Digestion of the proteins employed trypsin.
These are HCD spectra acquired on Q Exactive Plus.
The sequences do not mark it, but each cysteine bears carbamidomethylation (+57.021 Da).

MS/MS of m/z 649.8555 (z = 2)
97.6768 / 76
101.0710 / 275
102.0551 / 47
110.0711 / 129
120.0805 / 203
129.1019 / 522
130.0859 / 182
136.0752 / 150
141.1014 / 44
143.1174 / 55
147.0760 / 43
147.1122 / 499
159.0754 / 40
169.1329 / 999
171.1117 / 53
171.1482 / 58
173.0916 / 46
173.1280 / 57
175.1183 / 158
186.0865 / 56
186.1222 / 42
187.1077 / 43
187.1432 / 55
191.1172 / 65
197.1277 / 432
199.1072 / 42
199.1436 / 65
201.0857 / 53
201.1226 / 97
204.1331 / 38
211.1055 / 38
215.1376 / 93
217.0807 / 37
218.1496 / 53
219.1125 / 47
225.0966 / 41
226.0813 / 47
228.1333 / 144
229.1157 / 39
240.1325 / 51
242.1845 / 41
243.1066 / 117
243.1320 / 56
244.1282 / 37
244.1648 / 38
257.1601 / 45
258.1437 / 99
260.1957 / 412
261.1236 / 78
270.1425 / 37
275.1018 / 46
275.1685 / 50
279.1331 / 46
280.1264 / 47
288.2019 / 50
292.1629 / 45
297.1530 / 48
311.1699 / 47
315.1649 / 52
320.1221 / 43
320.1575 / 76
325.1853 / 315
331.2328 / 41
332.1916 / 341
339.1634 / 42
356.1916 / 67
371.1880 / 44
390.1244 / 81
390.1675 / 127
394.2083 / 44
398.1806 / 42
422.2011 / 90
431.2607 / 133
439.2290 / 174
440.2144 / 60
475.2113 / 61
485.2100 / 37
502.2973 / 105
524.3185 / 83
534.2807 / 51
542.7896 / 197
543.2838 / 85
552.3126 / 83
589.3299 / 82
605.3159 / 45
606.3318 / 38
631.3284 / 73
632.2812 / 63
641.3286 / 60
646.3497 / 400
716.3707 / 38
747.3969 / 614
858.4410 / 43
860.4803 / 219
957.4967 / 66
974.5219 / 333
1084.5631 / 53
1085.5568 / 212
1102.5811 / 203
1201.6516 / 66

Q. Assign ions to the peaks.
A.
Q immonium	101.0710
y1-H2O	129.1019
y1-NH3	130.0859
AV-CO internal	143.1174
y1	147.1122
TG internal	159.0754
a2	169.1329
AV internal	171.1117
GQ internal	186.0865
LT-CO internal	187.1432
b2	197.1277
LT internal	215.1376
VQ internal	228.1333
QN internal	243.1066
y2-H2O	257.1601
y2-NH3	258.1437
y2	275.1685
y3-NH3	315.1649
b3	325.1853
y3	332.1916
QNL internal	356.1916
b4-NH3	422.2011
y4	431.2607
b4	439.2290
y5	502.2973
a5	524.3185
y11-H2O²⁺	542.7896
y11-NH3²⁺	543.2838
b5	552.3126
y6	589.3299
y7	646.3497
y8	747.3969
y9	860.4803
y10-NH3	957.4967
y10	974.5219
y11-H2O	1084.5631
y11-NH3	1085.5568
y11	1102.5811
y12	1201.6516

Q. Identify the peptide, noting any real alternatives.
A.
1. PVQNLTGSAVGQK | near certain

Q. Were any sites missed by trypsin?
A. None present.

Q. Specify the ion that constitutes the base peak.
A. The ion a2 accounts for m/z 169.1329: the first 2 residues (PV), charge 1+, minus CO.

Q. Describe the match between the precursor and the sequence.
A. Compared with the calculated m/z (649.8568), the error amounts to -2.0 ppm.